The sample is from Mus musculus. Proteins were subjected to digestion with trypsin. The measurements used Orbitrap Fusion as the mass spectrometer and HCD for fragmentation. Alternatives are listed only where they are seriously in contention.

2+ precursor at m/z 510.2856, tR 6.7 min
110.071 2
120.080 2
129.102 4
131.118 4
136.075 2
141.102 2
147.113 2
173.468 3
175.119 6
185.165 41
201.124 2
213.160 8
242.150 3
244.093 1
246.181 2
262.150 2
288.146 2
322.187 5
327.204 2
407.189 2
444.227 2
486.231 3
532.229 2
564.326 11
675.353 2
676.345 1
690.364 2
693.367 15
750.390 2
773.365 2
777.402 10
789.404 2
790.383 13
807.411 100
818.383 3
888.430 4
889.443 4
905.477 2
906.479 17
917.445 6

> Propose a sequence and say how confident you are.
LVNEK[GG]FR
Confidence: 99%

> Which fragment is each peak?
  120.080 imm(F)
  175.119 y1+
  185.165 a2+
  213.160 b2+
  244.093 int(NE)
  322.187 y2+
  327.204 b3+
  486.231 int(NEK[GG])
  564.326 y3+
  675.353 y4-H2O+
  676.345 y4-NH3+
  693.367 y4+
  789.404 y5-H2O+
  790.383 y5-NH3+
  807.411 y5+
  906.479 y6+

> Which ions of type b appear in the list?
b2 and b3.

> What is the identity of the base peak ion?
The peak at m/z 807.411 belongs to y5+, i.e. the last 5 residues (NEKFR), charge 1+.

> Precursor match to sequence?
Expected m/z 510.2853; deviation +0.7 ppm.

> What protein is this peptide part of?
Septin-9 (Septin9, Q80UG5), residues 484 to 490.